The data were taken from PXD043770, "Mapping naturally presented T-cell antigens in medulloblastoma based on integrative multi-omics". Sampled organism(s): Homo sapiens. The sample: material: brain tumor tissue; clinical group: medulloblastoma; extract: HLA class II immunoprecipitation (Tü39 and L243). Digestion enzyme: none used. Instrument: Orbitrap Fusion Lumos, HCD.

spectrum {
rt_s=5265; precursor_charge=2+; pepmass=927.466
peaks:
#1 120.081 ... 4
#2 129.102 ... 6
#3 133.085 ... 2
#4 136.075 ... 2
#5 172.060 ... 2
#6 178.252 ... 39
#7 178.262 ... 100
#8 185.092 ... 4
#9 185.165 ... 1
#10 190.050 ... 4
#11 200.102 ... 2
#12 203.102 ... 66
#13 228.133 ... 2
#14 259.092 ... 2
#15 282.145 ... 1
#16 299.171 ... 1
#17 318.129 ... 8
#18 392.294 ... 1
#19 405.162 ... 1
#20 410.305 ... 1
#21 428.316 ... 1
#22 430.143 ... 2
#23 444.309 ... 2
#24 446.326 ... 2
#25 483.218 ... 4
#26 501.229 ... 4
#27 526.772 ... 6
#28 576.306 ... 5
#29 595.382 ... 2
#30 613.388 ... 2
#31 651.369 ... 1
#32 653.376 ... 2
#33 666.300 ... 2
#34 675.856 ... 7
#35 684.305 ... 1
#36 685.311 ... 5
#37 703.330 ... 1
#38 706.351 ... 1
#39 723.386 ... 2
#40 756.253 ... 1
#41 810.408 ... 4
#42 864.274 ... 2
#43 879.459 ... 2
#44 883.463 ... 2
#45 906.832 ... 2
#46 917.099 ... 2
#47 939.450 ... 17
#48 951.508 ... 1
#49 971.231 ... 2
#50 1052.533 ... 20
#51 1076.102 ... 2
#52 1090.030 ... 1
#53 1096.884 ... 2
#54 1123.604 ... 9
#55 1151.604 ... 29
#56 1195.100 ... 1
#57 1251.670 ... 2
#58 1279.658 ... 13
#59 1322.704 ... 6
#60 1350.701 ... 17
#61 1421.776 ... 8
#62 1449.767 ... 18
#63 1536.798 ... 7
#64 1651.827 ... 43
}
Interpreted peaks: 203.102 is y(2) +PS; 318.129 is y(3) +D; 405.162 is y(4) +S; 703.330 is y(7) +QAV; 810.408 is b(7); 939.450 is b(8) +E; 1052.533 is b(9) +L; 526.772 is b(9)^2+; 1151.604 is b(10) +V; 576.306 is b(10)^2+; 1279.658 is b(11) +Q; 1350.701 is b(12) +A; 675.856 is b(12)^2+; 1449.767 is b(13) +V; 1536.798 is b(14) +S; 1651.827 is b(15) +D; 185.092 is y(2)-H2O; 685.311 is y(7)-H2O; 706.351 is b(6)-NH3; 1123.604 is a(10); 1251.670 is a(11); 1322.704 is a(12); 1421.776 is a(13); 200.102 is internal QA; 228.133 is internal VQ; 299.171 is internal VQA
Candidate: [-17.0265]-QNVERLSELVQAVSDPS
Estimated probability: 99%
Mods: cyclisation to pyroglutamate on the N-terminus; Molecular formula: C78H128N22O30; Backbone bonds with an ion: 9 of 16; Protein: Tripeptidyl-peptidase 1 (TPP1, O14773); Taxon: Homo sapiens; Precursor neutral mass: 1852.917 Da; Order not fixed by the main ion series: Q1-S7, P16-S17